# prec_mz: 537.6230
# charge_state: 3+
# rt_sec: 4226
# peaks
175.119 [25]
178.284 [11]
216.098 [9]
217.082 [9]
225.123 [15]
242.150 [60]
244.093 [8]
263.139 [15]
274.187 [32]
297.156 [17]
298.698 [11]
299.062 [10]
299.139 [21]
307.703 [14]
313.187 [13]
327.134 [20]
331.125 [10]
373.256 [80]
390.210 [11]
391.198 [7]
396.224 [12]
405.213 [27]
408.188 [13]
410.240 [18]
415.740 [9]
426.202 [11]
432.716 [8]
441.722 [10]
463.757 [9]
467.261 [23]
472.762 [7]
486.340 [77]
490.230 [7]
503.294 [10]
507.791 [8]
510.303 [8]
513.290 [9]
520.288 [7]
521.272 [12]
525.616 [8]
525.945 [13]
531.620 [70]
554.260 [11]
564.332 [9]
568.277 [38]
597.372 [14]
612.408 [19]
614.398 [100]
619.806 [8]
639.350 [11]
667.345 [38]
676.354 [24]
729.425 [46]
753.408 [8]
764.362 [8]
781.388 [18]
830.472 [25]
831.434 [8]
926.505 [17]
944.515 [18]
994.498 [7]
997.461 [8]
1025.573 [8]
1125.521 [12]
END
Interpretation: LQYYVNTDQLVVR
Certainty: 99%
Elemental formula: C73H115N19O22; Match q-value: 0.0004; Residues the ladder does not order: L1-Q2
Assigned peaks:
175.119  y1
274.187  y2
373.256  y3
486.340  y4
614.398  y5
307.703  y5++
729.425  y6
830.472  y7
415.740  y7++
944.515  y8
472.762  y8++
242.150  b2
405.213  b3
568.277  b4
667.345  b5
781.388  b6
997.461  b8
1125.521  b9
597.372  y5-NH3
926.505  y8-H2O
463.757  y8-H2O++
1025.573  y9-H2O
513.290  y9-H2O++
676.354  y11-H2O++
225.123  b2-NH3
764.362  b6-NH3
639.350  a5
531.620  parent-H2O+++
216.098  NT internal
217.082  TD internal
244.093  DQ internal
263.139  YV internal
299.139  YY-CO internal
327.134  YY internal
331.125  NTD internal
426.202  YYV internal
554.260  QYYV internal

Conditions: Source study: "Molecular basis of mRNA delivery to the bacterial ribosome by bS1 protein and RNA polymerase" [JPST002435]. Source organism: Escherichia coli. Conditions of this sample: fraction: peptide SEC fraction 11. The enzyme used for digestion was trypsin. Acquisition instrument: Orbitrap Fusion Lumos.